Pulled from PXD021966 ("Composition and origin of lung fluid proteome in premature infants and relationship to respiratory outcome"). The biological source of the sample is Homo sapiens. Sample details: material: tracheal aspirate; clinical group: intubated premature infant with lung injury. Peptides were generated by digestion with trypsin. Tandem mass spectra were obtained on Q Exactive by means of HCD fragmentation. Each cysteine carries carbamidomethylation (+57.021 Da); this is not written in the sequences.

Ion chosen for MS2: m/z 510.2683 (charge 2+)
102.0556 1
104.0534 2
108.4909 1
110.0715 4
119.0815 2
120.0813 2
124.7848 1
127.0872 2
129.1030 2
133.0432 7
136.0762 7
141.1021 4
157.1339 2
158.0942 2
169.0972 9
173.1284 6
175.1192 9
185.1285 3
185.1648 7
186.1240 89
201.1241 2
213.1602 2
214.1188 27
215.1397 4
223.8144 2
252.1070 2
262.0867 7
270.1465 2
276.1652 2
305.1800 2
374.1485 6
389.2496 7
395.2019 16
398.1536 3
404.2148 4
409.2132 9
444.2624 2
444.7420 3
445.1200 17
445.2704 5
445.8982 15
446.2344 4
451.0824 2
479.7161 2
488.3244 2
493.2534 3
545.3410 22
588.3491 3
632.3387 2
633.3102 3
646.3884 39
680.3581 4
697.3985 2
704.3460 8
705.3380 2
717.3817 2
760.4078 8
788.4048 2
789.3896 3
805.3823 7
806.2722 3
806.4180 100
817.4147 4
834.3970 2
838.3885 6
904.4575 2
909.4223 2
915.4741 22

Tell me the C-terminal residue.
Arginine, symbol R.

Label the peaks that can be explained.
y7	806.4180
a2	186.1240
y6	646.3884
b2	214.1188
y5	545.3410
y7-NH3 2+	395.2019
y1	175.1192
internal-VL-CO	185.1648
imm. C(cam)	133.0432
internal-CT	262.0867
y3	389.2496
b3	374.1485
internal-LT	215.1397
y7-NH3	789.3896
internal-VL	213.1602
y7-H2O	788.4048
y4	488.3244
y2	276.1652
y1-NH3	158.0942

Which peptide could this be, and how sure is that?
NVCTGVLTR - 0.99

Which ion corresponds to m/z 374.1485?
m/z 374.1485 is due to b3, that is, the first 3 residues (NVC), charge 1+.

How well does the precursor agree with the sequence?
We calculate m/z 510.2688, so the error is -0.9 ppm.

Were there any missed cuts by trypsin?
None were missed.